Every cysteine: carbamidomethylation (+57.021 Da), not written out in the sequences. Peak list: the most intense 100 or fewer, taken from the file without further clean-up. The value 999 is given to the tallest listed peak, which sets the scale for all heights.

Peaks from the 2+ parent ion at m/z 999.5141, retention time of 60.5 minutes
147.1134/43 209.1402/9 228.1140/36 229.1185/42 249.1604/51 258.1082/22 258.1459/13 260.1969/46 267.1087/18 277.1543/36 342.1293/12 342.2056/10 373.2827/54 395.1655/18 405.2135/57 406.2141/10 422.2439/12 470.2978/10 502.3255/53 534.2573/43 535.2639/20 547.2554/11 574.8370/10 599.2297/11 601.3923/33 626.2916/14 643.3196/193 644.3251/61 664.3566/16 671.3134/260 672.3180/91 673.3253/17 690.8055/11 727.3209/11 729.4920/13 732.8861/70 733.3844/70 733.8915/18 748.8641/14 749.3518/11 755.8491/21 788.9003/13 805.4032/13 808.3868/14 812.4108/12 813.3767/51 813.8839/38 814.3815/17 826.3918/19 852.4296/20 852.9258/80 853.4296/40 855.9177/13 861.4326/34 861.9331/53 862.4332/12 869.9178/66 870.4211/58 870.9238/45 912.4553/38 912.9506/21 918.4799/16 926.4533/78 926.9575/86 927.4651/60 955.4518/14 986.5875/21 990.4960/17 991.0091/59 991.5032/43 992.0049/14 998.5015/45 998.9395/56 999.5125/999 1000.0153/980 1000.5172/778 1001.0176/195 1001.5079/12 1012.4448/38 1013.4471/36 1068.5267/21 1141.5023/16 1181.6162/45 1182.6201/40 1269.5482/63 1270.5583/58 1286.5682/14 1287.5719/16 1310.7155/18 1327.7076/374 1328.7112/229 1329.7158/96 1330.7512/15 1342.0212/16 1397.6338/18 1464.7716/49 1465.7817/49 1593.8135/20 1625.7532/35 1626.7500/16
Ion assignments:
- 147.11: y1
- 229.12: int(VE)
- 249.16: a2
- 258.11: int(QE)
- 258.15: int(EK)
- 260.20: y2
- 267.11: int(EH)
- 277.15: b2
- 342.13: int(PED)
- 342.21: int(VEL)
- 373.28: y3
- 395.17: int(QEH)
- 405.21: b3
- 406.21: b3 M+1
- 470.30: int(KVEL)
- 502.33: y4
- 534.26: b4
- 535.26: b4 M+1
- 599.23: int(PEDQE)
- 601.39: y5
- 643.32: a5
- 644.33: a5 M+1
- 664.36: y11^2
- 671.31: b5
- 672.32: b5 M+1
- 673.33: b5 M+2
- 690.81: b11-NH3^2
- 727.32: int(PEDQEK)
- 729.49: y6
- 732.89: y12^2
- 733.38: y12^2 M+1
- 733.89: y12^2 M+2
- 748.86: b12^2
- 788.90: y13-NH3^2
- 813.38: b13^2
- 813.88: b13^2 M+1
- 814.38: b13^2 M+2
- 852.43: y14-H2O^2
- 852.93: y14-NH3^2
- 853.43: y14-NH3^2 M+1
- 861.43: y14^2
- 861.93: y14^2 M+1
- 862.43: y14^2 M+2
- 869.92: b14^2
- 870.42: b14^2 M+1
- 870.92: b14^2 M+2
- 926.45: b15^2
- 926.96: b15^2 M+1
- 927.47: b15^2 M+2
- 986.59: y8
- 990.50: precursor-H2O^2
- 991.01: precursor-NH3^2
- 991.50: precursor-NH3^2 M+1
- 992.00: precursor-NH3^2 M+2
- 999.51: precursor^2
- 1000.02: precursor^2 M+1
- 1000.52: precursor^2 M+2
- 1001.02: precursor^2 M+3
- 1012.44: b8
- 1013.45: b8 M+1
- 1269.55: b10
- 1270.56: b10 M+1
- 1327.71: y11
- 1328.71: y11 M+1
- 1329.72: y11 M+2
- 1397.63: b11
- 1464.77: y12
- 1465.78: y12 M+1
- 1593.81: y13
- 1625.75: b13
- 1626.75: b13 M+1
Leading candidate: YLQEHPEDQEKVELLK
Confidence: near certain, 99%
Formula: C89H140N22O30; Theoretical neutral mass: 1997.0106 Da; Backbone bonds with an ion: 11 of 15; Organism: Homo sapiens; Neutral mass: 1997.014 Da; Order taken from the database: Y1-L2, P6-D8, Q9-E10

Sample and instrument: Taxonomy: Homo sapiens. Experimental condition: strain: LoVo. Protein digestion was performed with trypsin. Fragment ions were generated by HCD.